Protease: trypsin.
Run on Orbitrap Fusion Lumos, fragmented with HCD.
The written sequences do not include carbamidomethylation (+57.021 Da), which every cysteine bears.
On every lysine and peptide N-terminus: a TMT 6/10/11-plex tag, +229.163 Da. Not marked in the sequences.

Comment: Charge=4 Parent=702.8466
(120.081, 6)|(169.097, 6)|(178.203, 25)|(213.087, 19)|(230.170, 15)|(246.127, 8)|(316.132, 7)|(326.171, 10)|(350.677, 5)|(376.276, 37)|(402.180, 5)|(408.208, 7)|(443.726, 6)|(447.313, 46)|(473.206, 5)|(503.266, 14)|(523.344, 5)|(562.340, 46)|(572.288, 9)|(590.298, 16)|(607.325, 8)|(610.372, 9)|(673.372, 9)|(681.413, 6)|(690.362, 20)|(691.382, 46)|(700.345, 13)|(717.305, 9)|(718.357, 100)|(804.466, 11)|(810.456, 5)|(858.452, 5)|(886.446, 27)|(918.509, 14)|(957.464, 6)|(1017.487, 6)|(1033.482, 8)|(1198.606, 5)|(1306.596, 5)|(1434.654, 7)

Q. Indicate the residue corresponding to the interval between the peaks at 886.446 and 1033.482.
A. A residue mass of 147.035, that of methionine (M) with oxidation, matches the observed gap of 147.036.

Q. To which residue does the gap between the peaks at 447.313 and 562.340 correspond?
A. The separation is 115.027, consistent with aspartate (D) at residue mass 115.027.

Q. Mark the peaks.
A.
376.276 → y1
447.313 → y2
562.340 → y3
691.382 → y4
804.466 → y5
918.509 → y6
503.266 → b3
590.298 → b4
718.357 → b5
886.446 → b7
1033.482 → b8
1306.596 → b10
1434.654 → b11
673.372 → y4-H2O
572.288 → b4-H2O
700.345 → b5-H2O
690.362 → a5
858.452 → a7
169.097 → int. PA
213.087 → int. PD
316.132 → int. PAM[Oxidation]
326.171 → int. PDI
402.180 → int. CLQ
717.305 → int. PAM[Oxidation]CLQ
230.170 → intact tag

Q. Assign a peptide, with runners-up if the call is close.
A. DGTSQPAM[Oxidation]CLQPDIMNLEDAK - probable